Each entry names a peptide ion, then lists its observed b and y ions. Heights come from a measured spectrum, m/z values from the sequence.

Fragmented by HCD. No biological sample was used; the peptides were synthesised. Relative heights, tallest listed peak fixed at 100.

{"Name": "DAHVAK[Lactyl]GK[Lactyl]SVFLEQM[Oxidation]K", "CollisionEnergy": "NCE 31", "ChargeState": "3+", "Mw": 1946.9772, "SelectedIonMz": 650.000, "mass": [294.15,551.25,811.40,476.25,664.33,147.11,423.20,694.35,751.37,494.24,519.76,951.49,324.13,997.50,569.30,422.21,406.20,910.47,1038.52,1137.59,763.90,1197.62,332.67,599.31], "rel_int": [100,75,62,55,51,48,46,46,40,38,36,26,20,17,14,13,12,10,10,7,6,4,3,3], "ion": ["y2","y4","y6","b8^2+","y5","y1","b4","b6","b7","b5","b9^2+","b8","b3","y8","b10^2+","y3","y6^2+","y7","b9","b10","b13^2+","y9","y5^2+","y9^2+"]}

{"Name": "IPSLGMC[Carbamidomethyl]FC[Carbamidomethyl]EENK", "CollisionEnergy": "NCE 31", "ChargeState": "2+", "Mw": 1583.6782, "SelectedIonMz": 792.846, "mass": [736.30,1174.43,298.18,1374.55,147.11,986.37,261.16,1287.52,679.27,211.14,826.34,519.24,1117.41,411.26,390.20,1471.60,468.28,644.26,493.69,906.42,1066.45,599.32,559.21,687.78,587.72,1195.49], "rel_int": [100,92,61,50,44,40,34,28,28,27,27,21,20,19,17,15,7,6,6,5,4,3,2,2,1,1], "ion": ["y12^2+","y9","b3","y11","y1","y7","y2","y10","y5","b2","y6","y4","y8","b4","y3","y12","b5","y10^2+","y7^2+","b8","b9","b6","y8^2+","y11^2+","y9^2+","b10"]}

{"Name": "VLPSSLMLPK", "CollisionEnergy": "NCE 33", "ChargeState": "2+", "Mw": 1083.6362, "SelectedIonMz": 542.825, "mass": [436.75,872.49,775.44,244.17,213.16,147.11,688.41,357.25], "rel_int": [100,84,72,57,34,33,26,12], "ion": ["y8^2+","y8","y7","y2","b2","y1","y6","y3"]}